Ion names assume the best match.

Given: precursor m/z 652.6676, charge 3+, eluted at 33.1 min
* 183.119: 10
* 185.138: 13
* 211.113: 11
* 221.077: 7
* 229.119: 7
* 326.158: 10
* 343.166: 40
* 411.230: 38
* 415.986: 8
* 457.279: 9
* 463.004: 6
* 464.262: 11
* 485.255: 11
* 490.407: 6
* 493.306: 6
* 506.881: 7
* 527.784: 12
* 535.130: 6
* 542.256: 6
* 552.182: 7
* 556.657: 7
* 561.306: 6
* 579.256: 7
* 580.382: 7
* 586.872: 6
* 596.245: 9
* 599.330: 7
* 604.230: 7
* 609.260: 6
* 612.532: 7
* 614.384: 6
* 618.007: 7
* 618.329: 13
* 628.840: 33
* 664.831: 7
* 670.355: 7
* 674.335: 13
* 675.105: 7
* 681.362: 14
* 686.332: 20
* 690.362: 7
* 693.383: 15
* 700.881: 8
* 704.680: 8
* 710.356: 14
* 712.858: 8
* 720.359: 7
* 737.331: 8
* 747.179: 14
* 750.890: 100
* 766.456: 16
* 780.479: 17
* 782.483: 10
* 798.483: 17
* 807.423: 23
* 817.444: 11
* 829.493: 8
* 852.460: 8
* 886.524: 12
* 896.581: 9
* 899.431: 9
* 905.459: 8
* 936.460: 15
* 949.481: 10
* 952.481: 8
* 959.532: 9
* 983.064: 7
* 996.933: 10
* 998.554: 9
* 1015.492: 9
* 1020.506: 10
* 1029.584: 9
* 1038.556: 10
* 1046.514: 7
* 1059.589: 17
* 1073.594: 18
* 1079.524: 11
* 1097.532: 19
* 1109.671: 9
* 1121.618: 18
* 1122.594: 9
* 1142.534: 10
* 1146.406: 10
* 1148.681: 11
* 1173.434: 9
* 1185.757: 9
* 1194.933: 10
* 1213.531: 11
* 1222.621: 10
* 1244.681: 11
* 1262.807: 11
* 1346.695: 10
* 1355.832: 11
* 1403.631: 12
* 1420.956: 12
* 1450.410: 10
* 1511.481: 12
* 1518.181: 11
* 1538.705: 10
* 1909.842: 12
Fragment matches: -
Peptide call: no reliable match

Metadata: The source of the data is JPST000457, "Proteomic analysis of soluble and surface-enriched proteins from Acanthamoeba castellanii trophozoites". Peptides were generated by digestion with trypsin.